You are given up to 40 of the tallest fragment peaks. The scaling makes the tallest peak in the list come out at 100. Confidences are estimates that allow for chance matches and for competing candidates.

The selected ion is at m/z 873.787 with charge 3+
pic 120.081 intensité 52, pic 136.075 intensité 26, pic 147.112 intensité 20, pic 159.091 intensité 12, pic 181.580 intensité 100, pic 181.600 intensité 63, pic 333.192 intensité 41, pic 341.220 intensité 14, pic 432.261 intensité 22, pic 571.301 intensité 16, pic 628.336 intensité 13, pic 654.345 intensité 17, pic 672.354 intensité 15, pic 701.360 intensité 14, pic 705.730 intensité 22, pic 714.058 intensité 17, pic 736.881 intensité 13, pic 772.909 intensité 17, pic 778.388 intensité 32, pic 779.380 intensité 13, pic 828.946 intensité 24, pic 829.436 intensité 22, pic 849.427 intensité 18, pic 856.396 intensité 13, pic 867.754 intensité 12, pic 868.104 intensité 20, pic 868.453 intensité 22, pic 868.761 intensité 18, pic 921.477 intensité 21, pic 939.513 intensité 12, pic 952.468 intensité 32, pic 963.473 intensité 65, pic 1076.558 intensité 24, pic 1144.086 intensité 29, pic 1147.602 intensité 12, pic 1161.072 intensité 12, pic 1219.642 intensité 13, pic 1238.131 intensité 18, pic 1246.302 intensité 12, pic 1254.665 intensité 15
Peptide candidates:
* EGTLGLTPAVSDLFAAINASC[+57.0215]VVWK	0.99
Modifications: carbamidomethylation on C21; Share of listed intensity explained: 41%; Backbone bonds with an ion: 12 of 24; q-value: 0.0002; Protein's organism: Homo sapiens; Observed mass: 2618.339 Da
Fragment matches:
pic 120.081 intensité 52 immonium F, pic 136.075 intensité 26 unknown, pic 147.112 intensité 20 y1, pic 159.091 intensité 12 immonium W, pic 181.580 intensité 100 unknown, pic 181.600 intensité 63 unknown, pic 333.192 intensité 41 y2, pic 341.220 intensité 14 unknown, pic 432.261 intensité 22 y3, pic 571.301 intensité 16 b6, pic 628.336 intensité 13 unknown, pic 654.345 intensité 17 b7-H2O, pic 672.354 intensité 15 b7, pic 701.360 intensité 14 unknown, pic 705.730 intensité 22 unknown, pic 714.058 intensité 17 unknown, pic 736.881 intensité 13 unknown, pic 772.909 intensité 17 unknown, pic 778.388 intensité 32 y6, pic 779.380 intensité 13 unknown, pic 828.946 intensité 24 unknown, pic 829.436 intensité 22 unknown, pic 849.427 intensité 18 y7, pic 856.396 intensité 13 unknown, pic 867.754 intensité 12 unknown, pic 868.104 intensité 20 parent-NH3+++, pic 868.453 intensité 22 unknown, pic 868.761 intensité 18 unknown, pic 921.477 intensité 21 unknown, pic 939.513 intensité 12 b10, pic 952.468 intensité 32 unknown, pic 963.473 intensité 65 y8, pic 1076.558 intensité 24 y9, pic 1144.086 intensité 29 unknown, pic 1147.602 intensité 12 y10, pic 1161.072 intensité 12 unknown, pic 1219.642 intensité 13 unknown, pic 1238.131 intensité 18 unknown, pic 1246.302 intensité 12 unknown, pic 1254.665 intensité 15 b13

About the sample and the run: The origin of the sample is Homo sapiens. The sample: material: sural nerve tissue, fresh frozen; extract: 8 M urea, Bioruptor sonication. Enzyme: trypsin. Tandem mass spectra were obtained on Orbitrap Eclipse by means of HCD fragmentation.